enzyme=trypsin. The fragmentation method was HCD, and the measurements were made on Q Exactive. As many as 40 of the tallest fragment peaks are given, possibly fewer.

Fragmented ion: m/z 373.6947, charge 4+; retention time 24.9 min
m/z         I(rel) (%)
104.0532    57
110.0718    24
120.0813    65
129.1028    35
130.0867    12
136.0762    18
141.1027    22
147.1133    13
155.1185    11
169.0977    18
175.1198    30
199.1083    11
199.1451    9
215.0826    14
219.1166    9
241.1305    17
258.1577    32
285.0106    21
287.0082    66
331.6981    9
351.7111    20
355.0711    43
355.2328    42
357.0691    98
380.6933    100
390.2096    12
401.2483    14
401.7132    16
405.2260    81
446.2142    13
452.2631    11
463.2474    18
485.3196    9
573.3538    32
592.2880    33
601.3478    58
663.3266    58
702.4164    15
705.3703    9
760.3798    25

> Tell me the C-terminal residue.
Arginine, R.

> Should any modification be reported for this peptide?
Yes. To report: carbamidomethylation on C10.

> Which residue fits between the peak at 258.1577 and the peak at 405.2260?
The gap comes to 147.0683. The residue that fits is phenylalanine (F), residue mass 147.0684.

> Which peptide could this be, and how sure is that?
TRFPVMPAEC[Carbamidomethyl]KR
Certainty: confident, 99%
Runners-up: n/a

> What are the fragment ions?
y6(2+) 380.69
b3 405.23
Imm-F 120.08
b5 601.35
y5 663.33
Imm-M 104.05
y4 592.29
b2 258.16
a5 573.35
y1 175.12
y6 760.38
internal PA-28 141.10
y3 463.25
internal PA 169.10
b2-17 241.13
y7(2+) 446.21

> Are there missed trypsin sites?
The missed-cleavage count is 2, with no cut after R2 and K11.

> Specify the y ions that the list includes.
y1, y3, y4, y5, y6 and y7.

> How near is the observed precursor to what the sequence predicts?
m/z calculated: 373.6944. Resulting error: +0.7 ppm.